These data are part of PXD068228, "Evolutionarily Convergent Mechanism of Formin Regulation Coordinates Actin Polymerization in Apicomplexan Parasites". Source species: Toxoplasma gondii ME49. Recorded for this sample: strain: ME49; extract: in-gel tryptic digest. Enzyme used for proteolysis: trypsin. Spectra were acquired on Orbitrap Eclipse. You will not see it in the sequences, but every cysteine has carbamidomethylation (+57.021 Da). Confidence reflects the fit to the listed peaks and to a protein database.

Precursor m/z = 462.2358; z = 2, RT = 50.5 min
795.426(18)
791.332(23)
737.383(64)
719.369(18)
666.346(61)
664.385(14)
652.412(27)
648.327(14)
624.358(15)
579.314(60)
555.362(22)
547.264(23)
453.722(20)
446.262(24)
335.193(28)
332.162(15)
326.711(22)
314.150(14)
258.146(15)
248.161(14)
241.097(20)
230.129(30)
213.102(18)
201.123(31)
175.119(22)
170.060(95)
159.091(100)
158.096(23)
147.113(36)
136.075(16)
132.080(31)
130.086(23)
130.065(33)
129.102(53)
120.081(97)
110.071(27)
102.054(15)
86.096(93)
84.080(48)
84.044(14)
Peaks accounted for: 159.091 [immonium W], 120.081 [immonium F], 737.383 [y7], 666.346 [y6], 579.314 [y5], 129.102 [y1-H2O], 84.080 [immonium K-NH3], 147.113 [y1], 230.129 [a2], 335.193 [y3], 130.086 [y1-NH3], 453.722 [prec-NH3++], 719.369 [y7-H2O], 332.162 [int(SPF)], 248.161 [y2], 314.150 [int(SPF-H2O)]
Peptide call: WASPFSTK - 99%
Modified residues: none | Precursor mass error: +2.4 ppm | Explained intensity: 51% | Backbone bonds with an ion: 6 of 7 | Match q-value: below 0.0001 | Organism: Toxoplasma gondii | Order not shown by the fragments: P4-F5